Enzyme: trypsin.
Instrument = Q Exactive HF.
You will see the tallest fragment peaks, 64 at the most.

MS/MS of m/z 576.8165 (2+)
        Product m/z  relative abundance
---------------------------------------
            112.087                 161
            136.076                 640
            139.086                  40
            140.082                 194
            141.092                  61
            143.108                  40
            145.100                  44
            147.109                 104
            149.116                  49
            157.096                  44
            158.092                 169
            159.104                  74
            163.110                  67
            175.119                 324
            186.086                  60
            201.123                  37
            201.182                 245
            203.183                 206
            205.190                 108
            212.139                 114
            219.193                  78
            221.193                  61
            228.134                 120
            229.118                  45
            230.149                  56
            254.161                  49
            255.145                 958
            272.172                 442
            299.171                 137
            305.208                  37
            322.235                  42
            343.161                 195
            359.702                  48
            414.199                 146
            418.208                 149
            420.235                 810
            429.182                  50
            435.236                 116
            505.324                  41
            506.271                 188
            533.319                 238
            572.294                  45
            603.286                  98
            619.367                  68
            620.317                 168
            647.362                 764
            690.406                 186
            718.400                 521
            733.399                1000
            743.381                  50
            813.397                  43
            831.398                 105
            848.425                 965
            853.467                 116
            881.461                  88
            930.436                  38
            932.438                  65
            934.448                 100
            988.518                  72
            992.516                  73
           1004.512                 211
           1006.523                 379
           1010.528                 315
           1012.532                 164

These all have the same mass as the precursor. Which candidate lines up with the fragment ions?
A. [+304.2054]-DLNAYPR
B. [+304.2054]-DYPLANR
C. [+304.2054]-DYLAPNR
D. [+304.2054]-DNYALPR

Chosen: A ([+304.2054]-DLNAYPR). The b and y ions that match come to 11 for A, 3 for B, 3 for C and 6 for D.

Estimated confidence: very high, 99%
Matched peaks:
| m/z | ion |
|---|---|
| 175.119 | y1 |
| 272.172 | y2 |
| 435.236 | y3 |
| 506.271 | y4 |
| 620.317 | y5 |
| 733.399 | y6 |
| 420.235 | b1 |
| 533.319 | b2 |
| 647.362 | b3 |
| 718.400 | b4 |
| 881.461 | b5 |
| 158.092 | y1-NH3 |
| 254.161 | y2-H2O |
| 255.145 | y2-NH3 |
| 418.208 | y3-NH3 |
| 603.286 | y5-NH3 |
| 505.324 | a2 |
| 619.367 | a3 |
| 690.406 | a4 |
| 853.467 | a5 |
| 186.086 | int NA |
| 228.134 | int LN |
| 299.171 | int LNA |
| 112.087 | R-NH3 immonium |
| 136.076 | Y immonium |